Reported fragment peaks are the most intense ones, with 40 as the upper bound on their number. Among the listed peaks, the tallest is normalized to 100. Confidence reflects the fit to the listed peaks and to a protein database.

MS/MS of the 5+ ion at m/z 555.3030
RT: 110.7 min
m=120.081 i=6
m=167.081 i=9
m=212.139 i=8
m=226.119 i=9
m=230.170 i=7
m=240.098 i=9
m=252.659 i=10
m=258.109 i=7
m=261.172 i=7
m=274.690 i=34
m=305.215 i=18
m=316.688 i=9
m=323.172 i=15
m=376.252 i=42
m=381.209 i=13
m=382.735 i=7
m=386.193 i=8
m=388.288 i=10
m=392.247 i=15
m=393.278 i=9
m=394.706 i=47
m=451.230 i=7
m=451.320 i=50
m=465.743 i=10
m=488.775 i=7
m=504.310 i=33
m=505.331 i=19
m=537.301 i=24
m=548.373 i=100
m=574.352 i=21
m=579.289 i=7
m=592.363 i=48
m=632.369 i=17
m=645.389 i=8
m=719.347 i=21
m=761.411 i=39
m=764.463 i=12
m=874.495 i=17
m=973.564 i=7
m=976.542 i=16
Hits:
#1 [TMTpro]-AQQELVPPQQQAS[Phospho]PPQLPK[TMTpro]	0.90
Modified residues: a TMTpro tag on the N-terminus, phosphorylation on S13 and a TMTpro tag on K19 | Elemental formula: C108[13C]14H201N28[15N]4O38P | Explained intensity: 54% | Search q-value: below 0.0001 | Source protein: Protein transport protein Sec16A (SEC16A, O15027) | Protein positions: 1057-1075 | Organism: Homo sapiens
Annotation: 226.119 is internal PQ, 240.098 is internal QE-H2O, 258.109 is internal QE, 274.690 is y2++, 305.215 is cleaved tag, 323.172 is internal PPQ, 376.252 is b1, 451.230 is internal PPQQ, 451.320 is y1, 504.310 is b2, 548.373 is y2, 579.289 is internal PPQQQ, 632.369 is b3, 761.411 is b4, 874.495 is b5, 973.564 is b6

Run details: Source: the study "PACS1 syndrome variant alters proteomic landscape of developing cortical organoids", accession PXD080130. The biological source of the sample is Homo sapiens. Recorded for this sample: material: cortical organoids. Protease for the digest: trypsin. Instrument: Orbitrap Fusion Lumos (fragmentation by HCD).